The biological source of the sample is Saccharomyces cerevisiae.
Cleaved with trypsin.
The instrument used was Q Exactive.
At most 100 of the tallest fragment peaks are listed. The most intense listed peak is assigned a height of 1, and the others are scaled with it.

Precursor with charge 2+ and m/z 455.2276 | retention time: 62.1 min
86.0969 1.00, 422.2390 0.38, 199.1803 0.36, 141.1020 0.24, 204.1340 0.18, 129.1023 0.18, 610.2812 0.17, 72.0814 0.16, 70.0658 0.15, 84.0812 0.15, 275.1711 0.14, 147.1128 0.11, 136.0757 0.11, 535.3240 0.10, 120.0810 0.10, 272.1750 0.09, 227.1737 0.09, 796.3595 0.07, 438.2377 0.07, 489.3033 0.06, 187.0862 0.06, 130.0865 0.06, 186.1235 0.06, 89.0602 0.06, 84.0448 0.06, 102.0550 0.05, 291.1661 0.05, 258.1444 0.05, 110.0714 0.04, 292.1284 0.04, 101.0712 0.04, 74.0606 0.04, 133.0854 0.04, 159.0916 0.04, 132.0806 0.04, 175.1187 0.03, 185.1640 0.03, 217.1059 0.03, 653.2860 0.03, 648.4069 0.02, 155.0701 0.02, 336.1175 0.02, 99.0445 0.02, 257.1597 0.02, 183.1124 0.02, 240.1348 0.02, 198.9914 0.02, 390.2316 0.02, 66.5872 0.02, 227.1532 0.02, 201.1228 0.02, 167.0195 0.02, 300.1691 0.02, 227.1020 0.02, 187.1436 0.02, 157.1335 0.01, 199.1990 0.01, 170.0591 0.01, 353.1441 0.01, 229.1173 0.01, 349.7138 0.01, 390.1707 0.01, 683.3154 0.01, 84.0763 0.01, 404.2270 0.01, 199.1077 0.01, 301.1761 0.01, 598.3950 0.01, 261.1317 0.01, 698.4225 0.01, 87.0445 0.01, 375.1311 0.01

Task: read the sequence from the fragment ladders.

At charge 2+, a precursor m/z of 455.2276 gives a neutral mass of 908.441 Da.

y ions: C-terminus first, starting mass water plus a proton (19.018):
y1 147.1128: +128.0950 = K
y2 275.1711: +128.0583 = Q
y3 438.2377: +163.0666 = Y
y5 610.2812: +172.0435 = a gap that may be D + G (this step gives no order)
y6 796.3595: +186.0783 = W
What remains between the final y ion and the whole peptide (MH+)? 113.09 = L/I

Reading, N- to C-terminus: LW[172.0435]YQK (unresolved stretches are given as masses). Each L may be isoleucine.

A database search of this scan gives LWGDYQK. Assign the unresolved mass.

The gap of 172.0435 is GD, calculated 172.048.
The peptide's calculated mass is 908.439 Da.

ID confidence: 98%
Assigned peaks: imm Q-NH3 84.0448, imm K-NH3 84.0812, imm L/I 86.0969, imm Q 101.0712, y1-H2O 129.1023, y1-NH3 130.0865, imm Y 136.0757, y1 147.1128, imm W 159.0916, y2-H2O 257.1597, y2-NH3 258.1444, a2 272.1750, y2 275.1711, b2 300.1691, int. GDY 336.1175, y6-NH3^2+ 390.1707, y3 438.2377, y5 610.2812, y6 796.3595